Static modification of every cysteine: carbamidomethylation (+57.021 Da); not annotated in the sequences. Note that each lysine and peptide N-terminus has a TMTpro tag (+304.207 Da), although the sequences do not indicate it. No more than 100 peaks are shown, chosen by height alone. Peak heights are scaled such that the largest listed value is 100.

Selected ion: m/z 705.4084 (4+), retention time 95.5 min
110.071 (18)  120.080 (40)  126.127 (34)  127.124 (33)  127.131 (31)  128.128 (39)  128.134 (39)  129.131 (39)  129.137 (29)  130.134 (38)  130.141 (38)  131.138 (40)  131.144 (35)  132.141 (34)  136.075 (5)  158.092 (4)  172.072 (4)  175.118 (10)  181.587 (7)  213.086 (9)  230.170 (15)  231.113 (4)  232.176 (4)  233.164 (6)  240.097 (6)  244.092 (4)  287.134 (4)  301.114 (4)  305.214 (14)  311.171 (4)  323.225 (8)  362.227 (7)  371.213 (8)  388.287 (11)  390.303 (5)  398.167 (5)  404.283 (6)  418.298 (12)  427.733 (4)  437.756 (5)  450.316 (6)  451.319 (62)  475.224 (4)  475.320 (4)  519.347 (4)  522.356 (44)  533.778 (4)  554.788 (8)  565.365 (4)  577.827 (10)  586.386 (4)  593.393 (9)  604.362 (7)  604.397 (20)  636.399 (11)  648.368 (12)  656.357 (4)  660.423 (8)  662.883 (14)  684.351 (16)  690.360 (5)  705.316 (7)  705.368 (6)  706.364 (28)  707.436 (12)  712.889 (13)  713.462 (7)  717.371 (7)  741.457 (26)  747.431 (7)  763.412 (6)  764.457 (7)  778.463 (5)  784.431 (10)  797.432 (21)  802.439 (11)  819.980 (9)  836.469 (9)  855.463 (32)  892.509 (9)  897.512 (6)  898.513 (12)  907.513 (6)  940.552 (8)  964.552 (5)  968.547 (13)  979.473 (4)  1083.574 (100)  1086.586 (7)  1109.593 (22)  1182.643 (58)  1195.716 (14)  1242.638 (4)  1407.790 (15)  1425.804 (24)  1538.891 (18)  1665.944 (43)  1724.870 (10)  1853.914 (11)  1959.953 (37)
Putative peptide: LTEDKETLQFLQQNAK, 0.99
Chemical formula: C107[13C]21H211N25[15N]6O38
Error: -0.5 ppm
Intensity explained: 48%
Bond coverage: 13 of 15
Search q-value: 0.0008
From protein: Gamma-tubulin complex component 2 (Tubgcp2, Q921G8)
Residues: 88-103
Species: Mus musculus
Ion assignments:
| m/z | ion |
|---|---|
| 120.080 | immonium F |
| 126.127 | reporter |
| 127.124 | reporter |
| 127.131 | reporter |
| 128.128 | reporter |
| 128.134 | reporter |
| 129.131 | reporter |
| 129.137 | reporter |
| 130.134 | reporter |
| 130.141 | reporter |
| 131.138 | reporter |
| 131.144 | reporter |
| 132.141 | reporter |
| 305.214 | whole tag |
| 390.303 | a1 |
| 418.298 | b1 |
| 451.319 | y1 |
| 519.347 | b2 |
| 522.356 | y2 |
| 636.399 | y3 |
| 662.883 | b6(2+) |
| 747.431 | y4-NH3 |
| 763.412 | b4 |
| 764.457 | y4 |
| 892.509 | y5 |
| 898.513 | b10-H2O(2+) |
| 907.513 | b10(2+) |
| 1195.716 | b5 |
| 1407.790 | b7-H2O |
| 1425.804 | b7 |
| 1538.891 | b8 |
Probably co-isolated: VVTHMMPDLPNVGLER (3+, m/z 704.71): y1 175.118, b3 604.397, b4 741.457, y7 784.431, y8 897.512, y10 1109.593

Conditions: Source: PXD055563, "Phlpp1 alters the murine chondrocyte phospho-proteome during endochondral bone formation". The sample material stems from Mus musculus. The sample: material: chondrocytes; extract: total protein (unenriched); fraction: 09. Digestion was done with trypsin. Spectra were acquired on Orbitrap Fusion Lumos.